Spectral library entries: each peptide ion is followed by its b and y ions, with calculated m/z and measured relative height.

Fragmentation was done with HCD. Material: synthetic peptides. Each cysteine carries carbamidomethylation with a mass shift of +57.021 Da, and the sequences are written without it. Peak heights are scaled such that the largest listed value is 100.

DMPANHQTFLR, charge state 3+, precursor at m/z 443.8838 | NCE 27
175.119=5.0% = y(1),
247.075=6.0% = b(2),
288.203=2.0% = y(2),
401.222=5.0% = y(6)^2,
435.271=4.0% = y(3),
458.243=12.0% = y(7)^2,
493.762=14.0% = y(8)^2,
536.319=10.0% = y(4),
542.288=100.0% = y(9)^2,
664.378=10.0% = y(5),
801.437=6.0% = y(6),
915.480=4.0% = y(7),
986.517=3.0% = y(8)

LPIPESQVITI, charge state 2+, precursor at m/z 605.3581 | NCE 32
132.102=28.0% = y(1),
211.144=24.0% = b(2),
233.150=100.0% = y(2),
324.228=7.0% = b(3),
346.234=2.0% = y(3),
550.324=3.0% = b(5),
637.356=7.0% = b(6),
765.414=53.0% = b(7),
864.483=93.0% = b(8),
977.567=27.0% = b(9)

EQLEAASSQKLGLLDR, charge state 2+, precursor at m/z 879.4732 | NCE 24
175.119=51.0% = y(1),
258.108=38.0% = b(2),
371.193=18.0% = b(3),
403.230=19.0% = y(3),
571.272=17.0% = b(5),
573.336=54.0% = y(5),
629.859=37.0% = y(12)^2,
642.309=20.0% = b(6),
686.420=17.0% = y(6),
694.381=28.0% = y(13)^2,
750.923=100.0% = y(14)^2,
814.952=19.0% = y(15)^2,
1029.605=31.0% = y(9),
1116.637=75.0% = y(10),
1185.611=28.0% = b(11),
1187.674=64.0% = y(11),
1258.711=65.0% = y(12),
1387.754=47.0% = y(13),
1500.838=19.0% = y(14),
1583.828=38.0% = b(15)

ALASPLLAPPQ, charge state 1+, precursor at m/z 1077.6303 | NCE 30
147.076=3.0% = y(1),
244.129=16.0% = y(2),
256.166=2.0% = b(3),
341.182=100.0% = y(3),
343.198=2.0% = b(4),
412.219=6.0% = y(4),
440.250=2.0% = b(5),
553.334=9.0% = b(6),
666.419=6.0% = b(7),
735.440=1.0% = y(7),
737.456=4.0% = b(8)

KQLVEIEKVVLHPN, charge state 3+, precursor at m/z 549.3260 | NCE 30
133.061=19.0% = y(1),
230.114=100.0% = y(2),
257.161=8.0% = b(2),
339.700=2.0% = y(6)^2,
367.172=11.0% = y(3),
370.245=4.0% = b(3),
403.748=11.0% = y(7)^2,
468.269=3.0% = y(8)^2,
469.313=6.0% = b(4),
480.257=12.0% = y(4),
524.811=6.0% = y(9)^2,
534.327=6.0% = b(9)^2,
579.325=19.0% = y(5),
589.332=4.0% = y(10)^2,
598.356=15.0% = b(5),
638.867=7.0% = y(11)^2,
640.403=4.0% = b(11)^2,
678.393=25.0% = y(6),
695.409=29.0% = y(12)^2,
708.932=54.0% = b(12)^2,
711.440=12.0% = b(6),
759.438=23.0% = y(13)^2,
806.488=11.0% = y(7),
840.483=18.0% = b(7),
935.531=5.0% = y(8)

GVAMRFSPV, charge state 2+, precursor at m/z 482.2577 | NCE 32
118.086=2.0% = y(1),
157.097=24.0% = b(2),
215.139=55.0% = y(2),
228.134=6.0% = b(3),
302.171=3.0% = y(3),
423.718=2.0% = b(8)^2,
515.276=7.0% = b(5),
605.341=7.0% = y(5),
662.344=6.0% = b(6),
736.381=22.0% = y(6),
749.376=37.0% = b(7),
807.418=100.0% = y(7)

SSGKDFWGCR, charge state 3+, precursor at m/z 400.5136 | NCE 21
175.071=20.0% = b(2),
175.119=4.0% = y(1),
196.589=5.0% = y(3)^2,
289.629=4.0% = y(4)^2,
335.150=7.0% = y(2),
392.171=100.0% = y(3),
404.685=6.0% = b(7)^2,
475.215=3.0% = b(5),
484.724=5.0% = y(7)^2,
513.235=99.0% = y(8)^2,
556.751=81.0% = y(9)^2,
578.250=19.0% = y(4),
622.283=21.0% = b(6),
725.319=7.0% = y(5),
840.346=17.0% = y(6)

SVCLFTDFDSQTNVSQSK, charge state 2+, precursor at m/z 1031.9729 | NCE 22
147.113=4.7% = y(1),
187.108=4.7% = b(2),
234.145=27.9% = y(2),
347.138=53.5% = b(3),
362.203=11.6% = y(3),
449.235=100.0% = y(4),
460.222=39.5% = b(4),
548.304=14.0% = y(5),
607.291=25.6% = b(5),
662.347=23.3% = y(6),
708.339=11.6% = b(6),
763.394=30.2% = y(7),
802.365=7.0% = y(14)^2,
823.365=11.6% = b(7),
858.907=4.7% = y(15)^2,
891.453=11.6% = y(8),
938.923=46.5% = y(16)^2,
970.434=11.6% = b(8),
978.485=48.8% = y(9),
1085.461=11.6% = b(9),
1093.512=39.5% = y(10),
1172.493=4.7% = b(10),
1240.580=34.9% = y(11),
1300.551=9.3% = b(11),
1355.607=44.2% = y(12),
1401.599=4.7% = b(12),
1456.655=72.1% = y(13),
1515.642=7.0% = b(13),
1603.724=48.8% = y(14),
1614.710=23.3% = b(14),
1716.807=18.6% = y(15),
1829.801=2.3% = b(16)

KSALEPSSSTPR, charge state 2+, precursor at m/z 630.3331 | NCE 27
216.134=7.0% = b(2),
272.172=3.0% = y(2),
287.171=4.0% = b(3),
366.188=2.0% = y(7)^2,
400.255=11.0% = b(4),
460.251=1.0% = y(4),
529.298=34.0% = b(5),
547.283=1.0% = y(5),
566.286=1.0% = y(11)^2,
634.315=3.0% = y(6),
713.383=1.0% = b(7),
731.368=100.0% = y(7),
860.411=29.0% = y(8),
973.495=12.0% = y(9),
988.495=2.0% = b(10),
1044.532=17.0% = y(10),
1131.564=32.0% = y(11)

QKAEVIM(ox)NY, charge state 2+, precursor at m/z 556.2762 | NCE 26
182.081=42.0% = y(1),
257.161=5.0% = b(2),
296.124=100.0% = y(2),
328.198=6.0% = b(3),
335.200=3.0% = b(6)^2,
408.718=24.0% = b(7)^2,
443.159=82.0% = y(3),
465.739=18.0% = b(8)^2,
492.247=4.0% = y(8)^2,
655.312=11.0% = y(5),
669.393=43.0% = b(6),
784.355=2.0% = y(6),
816.428=60.0% = b(7),
855.392=8.0% = y(7),
930.471=21.0% = b(8),
983.487=5.0% = y(8)

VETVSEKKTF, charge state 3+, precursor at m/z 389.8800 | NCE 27
166.086=57.0% = y(1),
229.118=19.0% = b(2),
267.134=15.0% = y(2),
370.203=26.0% = y(6)^2,
395.229=12.0% = y(3),
419.737=18.0% = y(7)^2,
470.261=71.0% = y(8)^2,
523.324=14.0% = y(4),
534.782=100.0% = y(9)^2,
652.366=17.0% = y(5),
739.398=71.0% = y(6),
838.467=18.0% = y(7)